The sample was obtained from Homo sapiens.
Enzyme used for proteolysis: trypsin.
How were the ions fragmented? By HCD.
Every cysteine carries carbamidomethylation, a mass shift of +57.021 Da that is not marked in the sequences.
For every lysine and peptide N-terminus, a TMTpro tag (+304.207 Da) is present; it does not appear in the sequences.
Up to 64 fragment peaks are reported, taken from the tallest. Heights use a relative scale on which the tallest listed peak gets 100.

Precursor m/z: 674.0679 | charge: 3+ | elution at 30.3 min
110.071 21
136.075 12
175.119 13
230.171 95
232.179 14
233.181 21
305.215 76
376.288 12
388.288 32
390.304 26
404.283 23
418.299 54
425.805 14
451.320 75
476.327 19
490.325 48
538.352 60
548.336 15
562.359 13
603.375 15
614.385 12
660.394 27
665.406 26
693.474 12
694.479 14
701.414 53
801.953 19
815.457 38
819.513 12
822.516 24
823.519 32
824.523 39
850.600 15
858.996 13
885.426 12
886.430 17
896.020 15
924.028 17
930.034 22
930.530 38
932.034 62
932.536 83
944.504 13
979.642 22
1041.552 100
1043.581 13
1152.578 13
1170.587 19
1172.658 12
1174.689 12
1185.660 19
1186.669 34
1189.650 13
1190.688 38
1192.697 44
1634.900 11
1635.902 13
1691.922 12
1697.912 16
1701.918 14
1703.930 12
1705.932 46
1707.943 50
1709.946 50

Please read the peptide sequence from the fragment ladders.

At charge 3+, a precursor m/z of 674.0679 gives a neutral mass of 2019.182 Da.

The y ions, taken from the C-terminus, build up from water plus a proton (19.018):
y1 451.320: +432.302 = K(+304.21)
y2 538.352: +87.032 = S
y3 701.414: +163.062 = Y
y4 815.457: +114.043 = N
y5 944.504: +129.047 = E
y6 1041.552: +97.048 = P
y7 1170.587: +129.035 = E
Subtract the last y ion from the whole peptide (MH+): 849.60 = perhaps K(+304.21) + L/I, after taking off the terminal +304.21 (order unknown)

We read the b series from the N-terminus, starting from a proton (1.007):
b1 418.299: +417.292 = L/I with the terminal +304.21
b2 850.600: +432.301 = K(+304.21)
b3 979.642: +129.042 = E

Match: IKEPENYSK, calculated mass 2019.182 Da. The masses do not tell L from I, so that choice is not read from the ladders.

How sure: confident
Ion assignments:
y6+ 1041.552
whole tag 305.215
y1+ 451.320
y2+ 538.352
b1+ 418.299
y3+ 701.414
b3++ 490.325
y4+ 815.457
b6++ 660.394
a1+ 390.304
b3+ 979.642
y8++ 801.953
y7+ 1170.587
b5++ 603.375
b2+ 850.600
b2++ 425.805
y7-H2O+ 1152.578
y5+ 944.504
imm Y 136.075